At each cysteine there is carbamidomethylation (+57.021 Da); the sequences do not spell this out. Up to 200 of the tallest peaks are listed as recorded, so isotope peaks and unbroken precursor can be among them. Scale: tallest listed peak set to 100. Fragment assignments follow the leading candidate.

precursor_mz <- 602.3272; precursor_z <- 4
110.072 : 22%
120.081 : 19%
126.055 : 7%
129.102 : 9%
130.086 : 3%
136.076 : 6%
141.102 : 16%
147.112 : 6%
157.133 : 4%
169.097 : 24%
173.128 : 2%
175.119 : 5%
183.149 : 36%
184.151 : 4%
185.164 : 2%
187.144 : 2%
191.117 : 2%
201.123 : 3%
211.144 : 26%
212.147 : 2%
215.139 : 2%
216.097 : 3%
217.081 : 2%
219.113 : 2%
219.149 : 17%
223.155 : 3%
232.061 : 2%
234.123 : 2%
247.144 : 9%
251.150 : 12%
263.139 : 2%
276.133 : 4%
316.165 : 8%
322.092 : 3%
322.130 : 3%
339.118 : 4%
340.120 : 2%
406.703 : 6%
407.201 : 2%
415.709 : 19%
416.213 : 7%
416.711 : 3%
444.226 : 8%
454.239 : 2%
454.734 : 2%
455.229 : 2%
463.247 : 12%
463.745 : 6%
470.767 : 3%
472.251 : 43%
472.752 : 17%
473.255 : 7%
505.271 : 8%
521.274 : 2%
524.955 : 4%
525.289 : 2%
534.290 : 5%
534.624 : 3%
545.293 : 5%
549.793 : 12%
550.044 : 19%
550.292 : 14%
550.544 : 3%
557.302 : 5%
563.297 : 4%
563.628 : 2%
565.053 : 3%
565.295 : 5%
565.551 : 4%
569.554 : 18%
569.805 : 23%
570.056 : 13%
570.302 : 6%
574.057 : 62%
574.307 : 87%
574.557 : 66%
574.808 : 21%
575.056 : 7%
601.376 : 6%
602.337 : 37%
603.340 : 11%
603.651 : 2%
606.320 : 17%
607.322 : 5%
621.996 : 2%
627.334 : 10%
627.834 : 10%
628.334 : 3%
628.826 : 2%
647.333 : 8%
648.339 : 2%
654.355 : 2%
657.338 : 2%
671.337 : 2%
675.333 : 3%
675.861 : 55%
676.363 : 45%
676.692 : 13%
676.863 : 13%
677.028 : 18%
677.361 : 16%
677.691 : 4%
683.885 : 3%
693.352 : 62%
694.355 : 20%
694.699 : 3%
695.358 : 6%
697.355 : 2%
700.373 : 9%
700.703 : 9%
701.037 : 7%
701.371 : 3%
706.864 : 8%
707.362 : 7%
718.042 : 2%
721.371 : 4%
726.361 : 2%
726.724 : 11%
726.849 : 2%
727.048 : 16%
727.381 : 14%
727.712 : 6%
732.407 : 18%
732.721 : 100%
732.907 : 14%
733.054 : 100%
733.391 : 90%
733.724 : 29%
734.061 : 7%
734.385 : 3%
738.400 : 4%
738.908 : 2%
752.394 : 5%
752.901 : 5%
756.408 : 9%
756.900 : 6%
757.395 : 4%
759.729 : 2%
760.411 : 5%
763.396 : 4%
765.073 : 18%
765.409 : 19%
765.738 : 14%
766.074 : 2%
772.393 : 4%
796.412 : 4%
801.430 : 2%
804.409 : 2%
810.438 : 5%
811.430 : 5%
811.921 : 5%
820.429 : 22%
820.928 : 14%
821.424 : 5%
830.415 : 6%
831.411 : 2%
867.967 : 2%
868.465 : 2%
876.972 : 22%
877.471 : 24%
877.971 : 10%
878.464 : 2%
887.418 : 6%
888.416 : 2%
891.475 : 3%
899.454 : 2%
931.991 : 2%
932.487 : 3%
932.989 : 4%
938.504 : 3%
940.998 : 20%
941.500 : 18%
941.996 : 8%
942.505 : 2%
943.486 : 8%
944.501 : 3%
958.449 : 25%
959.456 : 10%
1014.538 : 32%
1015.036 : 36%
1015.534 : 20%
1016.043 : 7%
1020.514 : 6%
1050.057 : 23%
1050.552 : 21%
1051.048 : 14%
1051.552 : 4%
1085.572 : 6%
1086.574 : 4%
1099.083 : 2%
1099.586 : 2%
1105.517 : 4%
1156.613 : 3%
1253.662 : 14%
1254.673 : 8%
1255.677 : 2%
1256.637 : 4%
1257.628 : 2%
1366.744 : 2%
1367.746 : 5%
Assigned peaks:
175.119: y1
505.271: y4
606.320: y5
693.352: y6
830.415: y7
415.709: y7^2
943.486: y8
472.251: y8^2
706.864: y12^2
820.429: y14^2
876.972: y15^2
940.998: y16^2
1014.538: y17^2
1050.057: y18^2
700.373: y18^3
732.721: y19^3
549.793: y19^4
765.073: y20^3
574.057: y20^4
211.144: b2
654.355: b6
732.407: b13^2
406.703: y7-H2O^2
463.247: y8-H2O^2
811.430: y14-H2O^2
811.921: y14-NH3^2
867.967: y15-H2O^2
931.991: y16-H2O^2
932.487: y16-NH3^2
183.149: a2
141.102: int. PA-CO
169.097: int. PA
191.117: int. AF-CO
217.081: int. TD
219.113: int. AF
223.155: int. LH-CO
251.150: int. LH
276.133: int. FQ
316.165: int. PAF
444.226: int. PAFQ
110.072: immonium H
120.081: immonium F
184.151: a2 13C
212.147: b2 13C
407.201: y7-H2O^2 13C
416.213: y7^2 13C
416.711: y7^2 13C2
463.745: y8-H2O^2 13C
472.752: y8^2 13C
473.255: y8^2 13C2
550.044: y19^4 13C
550.292: y19^4 13C2
550.544: y19^4 13C3
574.307: y20^4 13C
574.557: y20^4 13C2
574.808: y20^4 13C3
607.322: y5 13C
694.355: y6 13C
695.358: y6 13C2
700.703: y18^3 13C
701.037: y18^3 13C2
701.371: y18^3 13C3
707.362: y12^2 13C
732.907: b13^2 13C
733.054: y19^3 13C
733.391: y19^3 13C2
733.724: y19^3 13C3
765.409: y20^3 13C
765.738: y20^3 13C2
766.074: y20^3 13C3
820.928: y14^2 13C
821.424: y14^2 13C2
831.411: y7 13C
868.465: y15-H2O^2 13C
877.471: y15^2 13C
877.971: y15^2 13C2
878.464: y15^2 13C3
932.989: y16-NH3^2 13C
941.500: y16^2 13C
941.996: y16^2 13C2
942.505: y16^2 13C3
1015.036: y17^2 13C
1015.534: y17^2 13C2
1016.043: y17^2 13C3
1050.552: y18^2 13C
1051.048: y18^2 13C2
1051.552: y18^2 13C3
Top candidate: IPPAFQLQVRPTDLHSTTQTR
Assignment confidence: firm
Modified residues: none
Molecular formula: C106H172N32O32
Mass error: -0.8 ppm
Bond coverage: 14 of 20
Protein's organism: Homo sapiens
Precursor neutral mass: 2405.280 Da
Order not fixed by the main ion series: Q8-V9, R10-D13, T18-T20

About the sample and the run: Origin (species): Homo sapiens. The fragments were produced by HCD.